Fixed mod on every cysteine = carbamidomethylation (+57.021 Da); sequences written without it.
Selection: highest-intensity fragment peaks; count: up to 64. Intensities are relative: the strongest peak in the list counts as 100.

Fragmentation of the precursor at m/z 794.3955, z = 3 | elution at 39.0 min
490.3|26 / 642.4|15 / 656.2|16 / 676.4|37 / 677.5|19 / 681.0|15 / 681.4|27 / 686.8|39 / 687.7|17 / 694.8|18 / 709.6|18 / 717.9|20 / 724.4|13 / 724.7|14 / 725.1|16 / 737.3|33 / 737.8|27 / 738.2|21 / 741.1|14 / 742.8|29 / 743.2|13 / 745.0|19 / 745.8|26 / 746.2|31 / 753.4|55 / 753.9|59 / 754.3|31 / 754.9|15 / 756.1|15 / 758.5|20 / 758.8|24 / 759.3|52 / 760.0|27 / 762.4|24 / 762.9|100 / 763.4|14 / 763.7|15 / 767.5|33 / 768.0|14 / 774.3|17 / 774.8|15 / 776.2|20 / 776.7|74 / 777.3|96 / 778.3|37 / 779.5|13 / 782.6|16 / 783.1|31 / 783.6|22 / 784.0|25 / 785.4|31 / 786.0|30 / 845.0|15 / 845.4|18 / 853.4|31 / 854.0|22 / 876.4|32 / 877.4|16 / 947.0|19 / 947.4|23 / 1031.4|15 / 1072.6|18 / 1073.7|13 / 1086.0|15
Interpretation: VLIRGDNNYSSTNAVTGESVER
Confidence in the match: 90%
Molecular formula: C98H161N31O38 | Precursor error: +1.2 ppm | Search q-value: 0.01 | Residues whose order the peaks leave open: V1-N13, G17-E18, S19-R22
Ions assigned:
490.3|26 y4 / 642.4|15 unknown / 656.2|16 unknown / 676.4|37 y6 / 677.5|19 y6+i / 681.0|15 unknown / 681.4|27 unknown / 686.8|39 unknown / 687.7|17 unknown / 694.8|18 unknown / 709.6|18 unknown / 717.9|20 unknown / 724.4|13 unknown / 724.7|14 unknown / 725.1|16 unknown / 737.3|33 unknown / 737.8|27 unknown / 738.2|21 unknown / 741.1|14 unknown / 742.8|29 unknown / 743.2|13 unknown / 745.0|19 unknown / 745.8|26 unknown / 746.2|31 unknown / 753.4|55 unknown / 753.9|59 b14(2+) / 754.3|31 unknown / 754.9|15 unknown / 756.1|15 unknown / 758.5|20 unknown / 758.8|24 unknown / 759.3|52 unknown / 760.0|27 unknown / 762.4|24 unknown / 762.9|100 unknown / 763.4|14 unknown / 763.7|15 unknown / 767.5|33 unknown / 768.0|14 unknown / 774.3|17 unknown / 774.8|15 unknown / 776.2|20 unknown / 776.7|74 unknown / 777.3|96 y7 / 778.3|37 y7+i / 779.5|13 unknown / 782.6|16 unknown / 783.1|31 unknown / 783.6|22 unknown / 784.0|25 unknown / 785.4|31 unknown / 786.0|30 unknown / 845.0|15 unknown / 845.4|18 unknown / 853.4|31 b16(2+) / 854.0|22 unknown / 876.4|32 y8 / 877.4|16 y8+i / 947.0|19 unknown / 947.4|23 y9 / 1031.4|15 unknown / 1072.6|18 unknown / 1073.7|13 unknown / 1086.0|15 unknown

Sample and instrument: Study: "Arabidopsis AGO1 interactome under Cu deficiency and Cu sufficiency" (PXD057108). The sample was prepared from Arabidopsis thaliana. Conditions of this sample: strain: Col-0; material: seedlings; time: 12 days growth; extract: Strep-Tactin affinity purification of TST-AGO1 complexes. Digest: trypsin. Instrument used: Orbitrap Fusion. Fragmentation used: CID. MS2 resolution: low (0.5 m/z tolerance).